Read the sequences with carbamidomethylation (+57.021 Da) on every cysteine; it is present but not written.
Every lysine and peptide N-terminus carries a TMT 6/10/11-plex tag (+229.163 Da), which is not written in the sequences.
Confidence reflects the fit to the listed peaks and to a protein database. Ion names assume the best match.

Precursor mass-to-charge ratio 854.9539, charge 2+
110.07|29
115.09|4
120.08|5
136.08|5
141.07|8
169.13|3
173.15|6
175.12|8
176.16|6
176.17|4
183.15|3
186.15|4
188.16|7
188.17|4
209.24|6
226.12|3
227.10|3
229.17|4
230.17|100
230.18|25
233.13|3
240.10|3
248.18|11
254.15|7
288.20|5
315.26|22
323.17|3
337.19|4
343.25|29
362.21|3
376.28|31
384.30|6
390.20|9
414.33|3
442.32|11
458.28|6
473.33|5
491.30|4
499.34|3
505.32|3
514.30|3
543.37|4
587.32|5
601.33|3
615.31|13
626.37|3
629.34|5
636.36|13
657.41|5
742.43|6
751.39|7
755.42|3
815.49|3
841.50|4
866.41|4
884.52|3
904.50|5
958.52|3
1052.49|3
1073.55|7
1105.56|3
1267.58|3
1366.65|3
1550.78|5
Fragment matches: {"intact tag": 230.17, "y1": 376.28, "b3": 499.34, "y2": 505.32, "y3": 636.36, "b5": 657.41, "y4": 751.39, "y5": 866.41, "b7": 958.52, "y6": 1052.49, "b8": 1073.55}
Proposed peptide: GLVTGWDDMEK
Probability correct: 60%
Competing matches: LGVTGWDDMEK [40%]
Neutral mass: 1707.893 Da

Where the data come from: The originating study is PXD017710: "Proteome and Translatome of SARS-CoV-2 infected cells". The sample comes from Homo sapiens. Experimental condition: run type: fraction series; material: cells; fraction: 4. The digesting enzyme was trypsin. Which instrument and fragmentation? Q Exactive HF and HCD.